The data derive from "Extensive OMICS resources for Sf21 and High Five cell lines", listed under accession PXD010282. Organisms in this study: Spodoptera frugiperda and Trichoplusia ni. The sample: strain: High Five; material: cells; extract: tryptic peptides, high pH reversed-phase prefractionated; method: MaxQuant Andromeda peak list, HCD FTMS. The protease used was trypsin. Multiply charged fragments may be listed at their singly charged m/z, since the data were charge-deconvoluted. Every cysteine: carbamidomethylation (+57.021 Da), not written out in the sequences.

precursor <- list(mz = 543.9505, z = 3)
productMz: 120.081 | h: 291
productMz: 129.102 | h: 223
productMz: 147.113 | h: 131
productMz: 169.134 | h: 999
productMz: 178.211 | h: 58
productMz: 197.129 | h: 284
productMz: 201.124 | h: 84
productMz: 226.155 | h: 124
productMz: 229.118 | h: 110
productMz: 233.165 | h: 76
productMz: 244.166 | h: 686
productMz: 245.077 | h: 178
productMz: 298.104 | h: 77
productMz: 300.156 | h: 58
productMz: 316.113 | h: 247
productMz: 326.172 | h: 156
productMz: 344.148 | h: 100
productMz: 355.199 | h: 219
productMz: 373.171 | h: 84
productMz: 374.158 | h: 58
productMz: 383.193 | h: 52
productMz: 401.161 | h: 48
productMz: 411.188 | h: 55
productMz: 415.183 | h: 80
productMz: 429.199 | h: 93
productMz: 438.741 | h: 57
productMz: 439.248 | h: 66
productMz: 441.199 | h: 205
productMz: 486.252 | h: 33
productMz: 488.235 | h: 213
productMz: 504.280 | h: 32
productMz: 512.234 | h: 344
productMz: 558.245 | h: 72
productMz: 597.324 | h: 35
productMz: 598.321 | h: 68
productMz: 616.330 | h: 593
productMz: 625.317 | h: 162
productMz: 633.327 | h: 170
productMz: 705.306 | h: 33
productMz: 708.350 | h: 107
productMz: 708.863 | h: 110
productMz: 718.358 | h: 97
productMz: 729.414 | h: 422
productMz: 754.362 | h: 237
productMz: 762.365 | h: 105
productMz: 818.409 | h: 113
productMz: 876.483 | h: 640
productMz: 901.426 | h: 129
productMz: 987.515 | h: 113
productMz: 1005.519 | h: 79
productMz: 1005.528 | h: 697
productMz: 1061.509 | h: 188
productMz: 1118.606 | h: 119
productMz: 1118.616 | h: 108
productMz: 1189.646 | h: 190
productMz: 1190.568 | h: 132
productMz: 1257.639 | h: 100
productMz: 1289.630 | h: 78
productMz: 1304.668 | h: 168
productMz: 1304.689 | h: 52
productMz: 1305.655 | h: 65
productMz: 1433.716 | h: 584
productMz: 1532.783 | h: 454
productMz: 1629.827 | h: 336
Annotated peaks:
y1 147.11
y2 244.17
y4 488.24
y5 616.33
y6 729.41
y7 876.48
y7^2 438.74
y8 1005.53
y9 1118.61
y10 1189.65
y11 1304.67
y12 1433.72
y13 1532.78
b2 197.13
b3 326.17
b4 441.20
b5 512.23
b6 625.32
b7 754.36
b8 901.43
b11 1257.64
y1-H2O 129.10
y2-H2O 226.16
y3-H2O 355.20
y5-H2O 598.32
y5-NH3^2 300.16
y8-H2O 987.52
y12-H2O^2 708.35
a2 169.13
a6 597.32
precursor 1629.83
VE-CO internal 201.12
VE internal 229.12
ED internal 245.08
EDA-H2O internal 298.10
EDA internal 316.11
VED internal 344.15
KDE internal 373.17
VEDA internal 415.18
EDAL internal 429.20
IKDE internal 486.25
FIKD internal 504.28
F immonium 120.08
Top candidate: PVEDALEFIKDEPK
How sure: almost certain, 99%
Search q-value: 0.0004
From protein: 39S ribosomal protein L37, mitochondrial (LOC113504867, A0A7E5WS78)
Residues: 43-56
Measured neutral mass: 1628.830 Da
Termini: one end was not made by the enzyme